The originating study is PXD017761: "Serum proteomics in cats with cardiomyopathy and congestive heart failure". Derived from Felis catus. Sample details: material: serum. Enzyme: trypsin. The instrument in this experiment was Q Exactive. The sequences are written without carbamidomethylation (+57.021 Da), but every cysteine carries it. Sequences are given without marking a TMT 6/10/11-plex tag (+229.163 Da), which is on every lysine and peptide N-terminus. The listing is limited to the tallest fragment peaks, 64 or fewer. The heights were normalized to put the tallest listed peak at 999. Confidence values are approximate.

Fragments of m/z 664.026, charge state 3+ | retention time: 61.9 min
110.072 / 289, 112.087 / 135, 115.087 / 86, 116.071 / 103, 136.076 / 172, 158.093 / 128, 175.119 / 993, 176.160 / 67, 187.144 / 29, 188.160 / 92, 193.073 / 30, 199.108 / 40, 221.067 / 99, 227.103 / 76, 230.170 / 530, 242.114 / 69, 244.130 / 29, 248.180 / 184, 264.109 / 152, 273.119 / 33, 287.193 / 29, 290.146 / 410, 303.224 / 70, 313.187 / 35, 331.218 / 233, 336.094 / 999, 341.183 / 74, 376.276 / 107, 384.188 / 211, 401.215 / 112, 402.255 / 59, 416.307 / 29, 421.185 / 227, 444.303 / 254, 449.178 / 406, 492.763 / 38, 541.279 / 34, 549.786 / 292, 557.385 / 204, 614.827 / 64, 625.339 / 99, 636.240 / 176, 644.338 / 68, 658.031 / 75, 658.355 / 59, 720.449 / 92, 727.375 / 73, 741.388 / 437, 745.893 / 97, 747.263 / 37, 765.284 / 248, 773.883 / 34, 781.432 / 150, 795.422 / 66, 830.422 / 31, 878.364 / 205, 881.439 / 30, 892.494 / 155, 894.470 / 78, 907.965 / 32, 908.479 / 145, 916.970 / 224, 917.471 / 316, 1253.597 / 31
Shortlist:
- TIIYGDNSRPSGVPER: 0.99
Modified residues: only the fixed ones; Explained intensity: 49%; Backbone bonds with an ion: 11 of 15; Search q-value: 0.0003; Measured neutral mass: 1989.056 Da; Order not fixed by the main ion series: G5-D6, S8-R9, S11-G12, P14-E15
Annotated peaks:
imm(R-NH3) 112.087
imm(Y) 136.076
y1-NH3 158.093
y1 175.119
PE-CO internal 199.108
PE internal 227.103
tag ion 230.170
PSG internal 242.114
SGV internal 244.130
a1 303.224
b1 331.218
PSGV internal 341.183
y3-NH3 384.188
y3 401.215
a2 416.307
b2 444.303
y9(2+) 492.763
y10-NH3(2+) 541.279
y10(2+) 549.786
b3 557.385
b9(2+) 625.339
y6 644.338
p-NH3(3+) 658.355
b4 720.449
y7 741.388
b12(2+) 745.893
y14(2+) 773.883
b13(2+) 795.422
y15(2+) 830.422
b6 892.494
b15(2+) 908.479
y12-NH3 1253.597